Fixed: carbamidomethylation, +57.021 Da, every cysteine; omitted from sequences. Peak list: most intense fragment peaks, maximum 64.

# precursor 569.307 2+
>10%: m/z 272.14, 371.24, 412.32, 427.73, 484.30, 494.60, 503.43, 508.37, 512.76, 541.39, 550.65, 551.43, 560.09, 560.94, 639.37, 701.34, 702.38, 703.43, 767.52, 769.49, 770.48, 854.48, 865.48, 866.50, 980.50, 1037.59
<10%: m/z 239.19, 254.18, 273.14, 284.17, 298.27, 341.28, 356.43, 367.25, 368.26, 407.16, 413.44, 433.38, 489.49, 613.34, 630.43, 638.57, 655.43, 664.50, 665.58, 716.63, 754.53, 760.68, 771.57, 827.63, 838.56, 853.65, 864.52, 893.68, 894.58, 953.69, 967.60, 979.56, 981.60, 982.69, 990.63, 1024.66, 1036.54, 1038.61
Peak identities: 272.14 (y(2) +SR[Label:13C(6)15N(4)]) | 508.37 (y(4) +HV) | 639.37 (y(5) +M) | 854.48 (y(7) +SQ) | 427.73 (y(7)(2+)) | 967.60 (y(8) +L) | 484.30 (y(8)(2+)) | 1024.66 (y(9) +G) | 512.76 (y(9)(2+)) | 284.17 (b(3) +IGL) | 630.43 (b(6) +SQM) | 866.50 (b(8) +HV) | 254.18 (y(2)-18) | 613.34 (b(6)-17) | 838.56 (a(8)) | 371.24 (y(3) or b(4)) | 767.52 (y(6) or b(7)) | 560.09 (precursor-18(2+))
Peptide call: IGLSQMHVSR[Label:13C(6)15N(4)] 99%
Modifications: a heavy SILAC label on R10
Calculated monoisotopic mass: 1136.6000 Da
Matched intensity: 43%
Backbone bonds with an ion: 6 of 9
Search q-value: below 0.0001
Species: Staphylococcus aureus

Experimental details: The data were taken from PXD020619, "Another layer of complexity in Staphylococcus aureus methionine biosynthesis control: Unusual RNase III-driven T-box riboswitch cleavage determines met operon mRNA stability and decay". The material is from Staphylococcus aureus subsp. aureus str. Newman. Sample conditions: strain: Newman; material: cells; medium: chemically defined medium without methionine; treatment: methionine addition after methionine deprivation; dose: 10 mM methionine. The proteins were cleaved with trypsin. Low-resolution MS/MS; allow 0.5 m/z on fragment masses.